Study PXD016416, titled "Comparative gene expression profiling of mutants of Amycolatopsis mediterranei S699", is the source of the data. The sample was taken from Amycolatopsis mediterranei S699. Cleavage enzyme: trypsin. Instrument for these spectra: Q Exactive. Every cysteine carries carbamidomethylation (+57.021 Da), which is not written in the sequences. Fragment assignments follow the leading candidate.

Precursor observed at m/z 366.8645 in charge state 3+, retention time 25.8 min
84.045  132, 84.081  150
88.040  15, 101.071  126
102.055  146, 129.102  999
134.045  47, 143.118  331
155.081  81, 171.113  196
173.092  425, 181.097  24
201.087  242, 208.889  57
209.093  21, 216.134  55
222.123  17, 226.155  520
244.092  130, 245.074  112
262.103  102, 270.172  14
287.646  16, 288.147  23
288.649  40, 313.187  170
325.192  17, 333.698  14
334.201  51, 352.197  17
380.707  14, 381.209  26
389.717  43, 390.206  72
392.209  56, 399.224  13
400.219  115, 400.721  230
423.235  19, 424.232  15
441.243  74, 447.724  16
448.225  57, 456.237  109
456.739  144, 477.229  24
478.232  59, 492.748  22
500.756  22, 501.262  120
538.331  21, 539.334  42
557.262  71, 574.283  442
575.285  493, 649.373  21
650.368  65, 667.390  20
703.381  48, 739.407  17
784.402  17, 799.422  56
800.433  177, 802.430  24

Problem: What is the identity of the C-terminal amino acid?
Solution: Aspartate, written D.

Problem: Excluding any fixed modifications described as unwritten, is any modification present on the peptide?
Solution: Modifications to report: none.

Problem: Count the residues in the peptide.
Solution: 10 residues.

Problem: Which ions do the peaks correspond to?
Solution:
134.045  y1
262.103  y2
477.229  y4
574.283  y5
287.646  y5++
799.422  y7
400.219  y7++
171.113  b2
244.092  y2-H2O
245.074  y2-NH3
557.262  y5-NH3
143.118  a2
313.187  internal-KPS
441.243  internal-PSKQ
538.331  internal-PKPSK
84.045  imm. E-H2O
84.081  imm. K-NH3
88.040  imm. D
101.071  imm. Q
102.055  imm. E

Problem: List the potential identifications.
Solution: VAEPKPSKQD [high]

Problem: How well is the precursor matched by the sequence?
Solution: Against the calculated m/z of 366.8645, the error is 0.0 ppm.

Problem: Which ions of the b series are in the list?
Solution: b2.

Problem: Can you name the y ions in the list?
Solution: y1, y2, y4, y5 and y7.

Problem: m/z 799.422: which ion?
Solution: You are looking at y7 at m/z 799.422, which corresponds to the last 7 residues (PKPSKQD), charge 1+.